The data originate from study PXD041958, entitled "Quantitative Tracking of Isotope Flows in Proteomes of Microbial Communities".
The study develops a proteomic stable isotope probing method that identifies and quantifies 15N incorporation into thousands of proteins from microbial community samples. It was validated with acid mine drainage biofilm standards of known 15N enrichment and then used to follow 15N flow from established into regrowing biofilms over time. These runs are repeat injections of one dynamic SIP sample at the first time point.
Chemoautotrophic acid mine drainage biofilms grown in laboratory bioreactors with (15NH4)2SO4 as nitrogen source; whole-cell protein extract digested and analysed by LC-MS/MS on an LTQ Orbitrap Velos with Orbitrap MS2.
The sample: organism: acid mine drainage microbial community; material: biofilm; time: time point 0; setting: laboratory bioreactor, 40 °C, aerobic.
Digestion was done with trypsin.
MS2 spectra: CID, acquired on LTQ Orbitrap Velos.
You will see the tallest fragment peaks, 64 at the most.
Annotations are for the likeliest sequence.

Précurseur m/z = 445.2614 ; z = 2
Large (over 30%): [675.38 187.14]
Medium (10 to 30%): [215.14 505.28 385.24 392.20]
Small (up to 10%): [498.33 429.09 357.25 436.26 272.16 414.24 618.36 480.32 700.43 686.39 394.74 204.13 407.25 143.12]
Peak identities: y2 +GK 204.13; y4 +GM 392.20; y5 +L 505.28; y6 +I 618.36; y7 +G 675.38; y8^2 +L 394.74; b2 +TL 215.14; b3 +G 272.16; b4 +I 385.24; b5 +L 498.33; b7 +GM 686.39; b5-18 480.32; a2 187.14; a4 357.25; prec-18^2 436.26
Best hit: TLGILGMGK [confident]
Molecular formula: C39H72N10O11S | Monoisotopic mass: 888.5103 Da | Mass error: -2.3 ppm | Backbone bonds with an ion: 6 of 8 | Observed mass: 888.508 Da | Residues the ladder does not order: G6-M7, G8-K9